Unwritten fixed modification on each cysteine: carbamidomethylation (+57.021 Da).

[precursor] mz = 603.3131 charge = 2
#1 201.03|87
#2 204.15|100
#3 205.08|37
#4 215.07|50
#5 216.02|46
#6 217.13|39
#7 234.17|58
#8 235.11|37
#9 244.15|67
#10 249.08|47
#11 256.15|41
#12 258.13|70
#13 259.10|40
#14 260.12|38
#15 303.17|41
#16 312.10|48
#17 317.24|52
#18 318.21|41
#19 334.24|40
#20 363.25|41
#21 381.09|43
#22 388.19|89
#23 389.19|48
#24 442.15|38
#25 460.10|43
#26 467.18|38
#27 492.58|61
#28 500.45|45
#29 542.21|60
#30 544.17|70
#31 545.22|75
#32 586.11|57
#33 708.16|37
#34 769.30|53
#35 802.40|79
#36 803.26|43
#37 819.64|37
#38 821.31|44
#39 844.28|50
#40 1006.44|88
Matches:
* AEGFEQGVALGK (confident, 99%)
Modifications: none
Formula: C53H84N14O18
Calculated monoisotopic mass: 1204.6088 Da
Precursor mass error: +2.4 ppm
Matched intensity: 19%
Protein match: Probable flagellar assembly protein FliH (fliH, P23449)
Taxon: Bacillus subtilis
Ions assigned:
  204.15 y2
  388.19 y4
  201.03 b2
  258.13 b3
  317.24 y3

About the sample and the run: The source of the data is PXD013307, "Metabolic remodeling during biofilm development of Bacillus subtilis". Species of origin: Bacillus subtilis subsp. subtilis NCIB 3610 = ATCC 6051 = DSM 10. Sample conditions: strain: NCIB 3610; material: pellicle biofilm cells; time: 28 h. enzyme=trypsin. The data were collected using HCD fragmentation. Fragment m/z values are accurate only to about 0.5.